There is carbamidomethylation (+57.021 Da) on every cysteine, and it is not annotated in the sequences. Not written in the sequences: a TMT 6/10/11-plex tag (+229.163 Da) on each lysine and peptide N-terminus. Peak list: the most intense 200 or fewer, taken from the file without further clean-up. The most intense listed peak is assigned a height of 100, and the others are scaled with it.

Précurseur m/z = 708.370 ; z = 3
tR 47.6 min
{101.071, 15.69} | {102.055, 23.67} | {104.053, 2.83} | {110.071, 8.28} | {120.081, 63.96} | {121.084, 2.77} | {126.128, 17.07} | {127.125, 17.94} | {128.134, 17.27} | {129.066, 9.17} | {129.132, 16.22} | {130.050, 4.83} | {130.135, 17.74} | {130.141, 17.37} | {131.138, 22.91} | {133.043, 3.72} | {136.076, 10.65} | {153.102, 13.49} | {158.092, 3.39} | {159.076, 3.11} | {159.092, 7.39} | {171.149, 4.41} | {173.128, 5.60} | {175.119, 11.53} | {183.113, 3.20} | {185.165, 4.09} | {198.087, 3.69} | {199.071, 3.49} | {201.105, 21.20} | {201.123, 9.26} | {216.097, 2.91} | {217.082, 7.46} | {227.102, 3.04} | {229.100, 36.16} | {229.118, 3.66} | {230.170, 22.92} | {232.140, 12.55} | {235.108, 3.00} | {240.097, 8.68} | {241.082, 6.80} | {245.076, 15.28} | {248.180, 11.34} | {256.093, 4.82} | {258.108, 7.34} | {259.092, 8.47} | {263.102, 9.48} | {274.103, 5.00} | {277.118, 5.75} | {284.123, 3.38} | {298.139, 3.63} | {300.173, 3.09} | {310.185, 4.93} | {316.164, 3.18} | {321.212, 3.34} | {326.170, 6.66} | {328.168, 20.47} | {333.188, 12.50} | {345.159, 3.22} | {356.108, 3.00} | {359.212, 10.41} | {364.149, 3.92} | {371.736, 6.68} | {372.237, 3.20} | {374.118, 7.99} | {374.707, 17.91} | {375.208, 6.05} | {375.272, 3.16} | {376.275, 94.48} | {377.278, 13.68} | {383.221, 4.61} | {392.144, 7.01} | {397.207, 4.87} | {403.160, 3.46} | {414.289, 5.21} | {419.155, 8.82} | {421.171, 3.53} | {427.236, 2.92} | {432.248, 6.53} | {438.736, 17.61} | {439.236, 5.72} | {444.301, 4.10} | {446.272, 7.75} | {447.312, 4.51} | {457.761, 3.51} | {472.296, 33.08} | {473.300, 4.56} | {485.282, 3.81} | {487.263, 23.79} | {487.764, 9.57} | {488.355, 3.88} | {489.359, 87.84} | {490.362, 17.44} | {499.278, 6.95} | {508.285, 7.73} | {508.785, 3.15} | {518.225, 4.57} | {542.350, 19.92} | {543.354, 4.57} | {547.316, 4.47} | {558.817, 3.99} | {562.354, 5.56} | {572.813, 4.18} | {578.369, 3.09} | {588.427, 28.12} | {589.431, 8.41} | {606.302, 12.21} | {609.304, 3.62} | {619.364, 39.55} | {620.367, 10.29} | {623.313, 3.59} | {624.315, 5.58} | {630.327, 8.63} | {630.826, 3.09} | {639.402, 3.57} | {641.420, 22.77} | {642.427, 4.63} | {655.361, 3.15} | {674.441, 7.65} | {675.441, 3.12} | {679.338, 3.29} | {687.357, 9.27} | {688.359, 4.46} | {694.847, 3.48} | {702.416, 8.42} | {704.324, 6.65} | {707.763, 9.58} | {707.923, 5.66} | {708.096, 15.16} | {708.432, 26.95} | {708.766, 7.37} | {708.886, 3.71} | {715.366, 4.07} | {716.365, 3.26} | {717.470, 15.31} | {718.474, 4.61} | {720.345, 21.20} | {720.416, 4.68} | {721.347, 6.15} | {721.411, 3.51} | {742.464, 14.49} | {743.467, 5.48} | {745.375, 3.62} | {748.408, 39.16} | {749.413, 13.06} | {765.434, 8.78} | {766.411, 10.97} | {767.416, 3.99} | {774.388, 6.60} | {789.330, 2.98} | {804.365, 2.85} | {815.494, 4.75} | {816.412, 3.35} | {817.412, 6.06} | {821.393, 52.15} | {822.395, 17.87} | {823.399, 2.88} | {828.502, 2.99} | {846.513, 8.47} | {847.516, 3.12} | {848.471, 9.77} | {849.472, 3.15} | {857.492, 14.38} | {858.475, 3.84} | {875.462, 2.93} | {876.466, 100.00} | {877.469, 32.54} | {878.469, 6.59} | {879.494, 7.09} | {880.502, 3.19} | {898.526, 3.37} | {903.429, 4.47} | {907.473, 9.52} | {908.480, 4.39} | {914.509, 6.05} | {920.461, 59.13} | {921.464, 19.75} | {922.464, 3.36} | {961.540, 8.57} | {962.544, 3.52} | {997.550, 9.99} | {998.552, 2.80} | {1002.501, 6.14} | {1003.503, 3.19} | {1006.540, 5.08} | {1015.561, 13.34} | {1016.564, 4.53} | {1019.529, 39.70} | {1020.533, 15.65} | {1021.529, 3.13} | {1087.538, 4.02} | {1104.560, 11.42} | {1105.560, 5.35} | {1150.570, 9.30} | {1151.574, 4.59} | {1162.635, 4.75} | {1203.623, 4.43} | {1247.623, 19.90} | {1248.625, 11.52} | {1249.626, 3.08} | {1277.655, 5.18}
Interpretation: EIFEQPMVVTNCLTGR (0.99)
PTMs: only the fixed ones | Chemical formula: C89[13C]4H152N23[15N]O28S2 | Intensity explained: 46% | Cleavages seen: 15 of 15 | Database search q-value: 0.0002 | Species: Oceanidesulfovibrio marinus | Observed mass: 2122.088 Da | Stretches of unproven order: none
Annotated peaks: 101.071 is imm(Q), 102.055 is imm(E), 104.053 is imm(M), 120.081 is imm(F), 121.084 is imm(F) isotope, 126.128 is tag reporter, 127.125 is tag reporter, 128.134 is tag reporter, 129.132 is tag reporter, 130.135 is tag reporter, 130.141 is tag reporter, 131.138 is tag reporter, 133.043 is imm(C(cam)), 158.092 is y1-NH3, 175.119 is y1, 230.170 is intact tag, 232.140 is y2, 316.164 is y3-NH3, 328.168 is internal PMV, 333.188 is y3, 359.212 is b1, 427.236 is internal PMVV, 444.301 is a2, 446.272 is y4, 472.296 is b2, 473.300 is b2 isotope, 606.302 is y5, 619.364 is b3, 620.367 is b3 isotope, 624.315 is y11++, 679.338 is y12-H2O++, 720.345 is y6, 720.416 is a4, 721.347 is y6 isotope, 748.408 is b4, 749.413 is b4 isotope, 804.365 is y7-NH3, 821.393 is y7, 822.395 is y7 isotope, 823.399 is y7 2nd isotope, 848.471 is a5, 849.472 is a5 isotope, 876.466 is b5, 877.469 is b5 isotope, 878.469 is b5 2nd isotope, 903.429 is y8-NH3, 920.461 is y8, 921.464 is y8 isotope, 922.464 is y8 2nd isotope, 1002.501 is y9-NH3, 1003.503 is y9-NH3 isotope, 1019.529 is y9, 1020.533 is y9 isotope, 1021.529 is y9 2nd isotope, 1087.538 is b7-NH3, 1104.560 is b7, 1105.560 is b7 isotope, 1150.570 is y10, 1151.574 is y10 isotope, 1203.623 is b8, 1247.623 is y11, 1248.625 is y11 isotope, 1249.626 is y11 2nd isotope
Likely co-fragmented peptide: ALQVTDGTFDEEVLK, 3+, precursor 708.39. Ions: 376.275 is y1, 414.289 is b2, 489.359 is y2, 542.350 is b3, 588.427 is y3, 641.420 is b4, 717.470 is y4, 742.464 is b5, 846.513 is y5, 857.492 is b6, 914.509 is b7, 961.540 is y6, 1015.561 is b8, 1162.635 is b9, 1277.655 is b10

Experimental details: Origin (species): Oceanidesulfovibrio marinus. Recorded for this sample: run type: fraction series; strain: CS1; material: cells. Enzyme: trypsin. Peptides were fragmented with HCD and the spectra were recorded on Q Exactive Plus.